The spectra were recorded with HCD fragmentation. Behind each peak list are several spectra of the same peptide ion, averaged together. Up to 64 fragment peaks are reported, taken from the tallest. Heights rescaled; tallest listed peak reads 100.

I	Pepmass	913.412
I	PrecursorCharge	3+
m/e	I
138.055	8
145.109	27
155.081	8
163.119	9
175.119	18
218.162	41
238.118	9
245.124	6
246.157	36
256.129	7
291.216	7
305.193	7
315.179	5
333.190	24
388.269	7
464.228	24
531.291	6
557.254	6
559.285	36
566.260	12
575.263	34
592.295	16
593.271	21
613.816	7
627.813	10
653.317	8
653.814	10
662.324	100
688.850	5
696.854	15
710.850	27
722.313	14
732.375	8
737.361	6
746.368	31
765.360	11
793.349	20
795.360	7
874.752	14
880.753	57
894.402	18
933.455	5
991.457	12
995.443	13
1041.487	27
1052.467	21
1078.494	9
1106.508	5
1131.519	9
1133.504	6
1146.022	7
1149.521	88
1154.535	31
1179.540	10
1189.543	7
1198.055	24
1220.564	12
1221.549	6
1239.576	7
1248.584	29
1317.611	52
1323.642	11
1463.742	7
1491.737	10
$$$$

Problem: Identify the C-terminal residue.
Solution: R = arginine.

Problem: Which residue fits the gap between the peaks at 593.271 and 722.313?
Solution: Here the gap is 129.042, a match for glutamate (E) with its residue mass of 129.043.

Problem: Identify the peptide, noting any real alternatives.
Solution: (+144.10)-TSPEPQRENAS(+79.97)PAPGTTAEEAMSR (0.99)

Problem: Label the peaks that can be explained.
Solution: 175.119: y1+, 464.228: y4+, 593.271: y5+, 722.313: y6+, 793.349: y7+, 894.402: y8+, 995.443: y9+, 1052.467: y10+, 1149.521: y11+, 575.263: y11++, 1220.564: y12+, 1317.611: y13+, 246.157: b1+, 333.190: b2+, 559.285: b4+, 592.295: b9++, 627.813: b10++, 795.360: b13++, 245.124: y2-NH3+, 1131.519: y11-H2O+, 566.260: y11-H2O++, 1041.487: y20-H3PO4++, 1154.535: y22-H3PO4++, 1198.055: y23-H3PO4++, 315.179: b2-H2O+, 1323.642: b11-H3PO4+, 662.324: b11-H3PO4++, 710.850: b12-H3PO4++, 1491.737: b13-H3PO4+, 746.368: b13-H3PO4++, 218.162: a1+, 305.193: a2+, 531.291: a4+, 880.753: p-H3PO4+++, 155.081: internal PG, 238.118: internal PGT-H2O, 256.129: internal PGT, 557.254: internal PGTTAE, 737.361: internal PEPQRE, 145.109: whole tag, 1221.549: y12+ isotope